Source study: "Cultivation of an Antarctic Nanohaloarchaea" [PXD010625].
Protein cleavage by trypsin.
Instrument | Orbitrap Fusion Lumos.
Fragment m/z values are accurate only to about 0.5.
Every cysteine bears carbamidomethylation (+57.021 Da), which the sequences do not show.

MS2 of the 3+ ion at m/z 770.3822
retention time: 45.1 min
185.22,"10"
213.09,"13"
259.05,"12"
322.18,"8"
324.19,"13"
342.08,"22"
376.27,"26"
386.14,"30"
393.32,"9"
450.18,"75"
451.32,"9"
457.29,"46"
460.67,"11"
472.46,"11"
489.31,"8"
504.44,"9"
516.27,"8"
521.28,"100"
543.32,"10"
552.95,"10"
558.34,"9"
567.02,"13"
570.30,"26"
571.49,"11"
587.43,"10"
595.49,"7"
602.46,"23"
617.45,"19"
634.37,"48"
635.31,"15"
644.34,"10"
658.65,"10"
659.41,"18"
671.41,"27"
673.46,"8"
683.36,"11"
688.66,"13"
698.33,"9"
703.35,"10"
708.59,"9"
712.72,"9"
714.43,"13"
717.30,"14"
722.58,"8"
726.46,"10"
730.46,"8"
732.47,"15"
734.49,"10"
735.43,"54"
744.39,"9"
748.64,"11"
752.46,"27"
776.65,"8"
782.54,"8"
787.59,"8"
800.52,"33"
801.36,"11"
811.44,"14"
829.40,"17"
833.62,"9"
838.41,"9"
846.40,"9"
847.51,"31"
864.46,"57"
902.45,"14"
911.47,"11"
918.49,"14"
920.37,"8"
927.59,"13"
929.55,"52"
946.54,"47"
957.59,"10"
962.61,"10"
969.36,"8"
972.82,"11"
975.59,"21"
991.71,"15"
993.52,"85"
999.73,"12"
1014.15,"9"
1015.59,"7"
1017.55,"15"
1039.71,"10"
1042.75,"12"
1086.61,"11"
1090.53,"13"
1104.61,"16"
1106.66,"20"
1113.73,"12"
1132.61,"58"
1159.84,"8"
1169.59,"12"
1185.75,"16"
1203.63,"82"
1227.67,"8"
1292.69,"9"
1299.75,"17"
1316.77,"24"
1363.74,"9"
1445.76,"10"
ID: no reliable match
Neutral mass: 2308.125 Da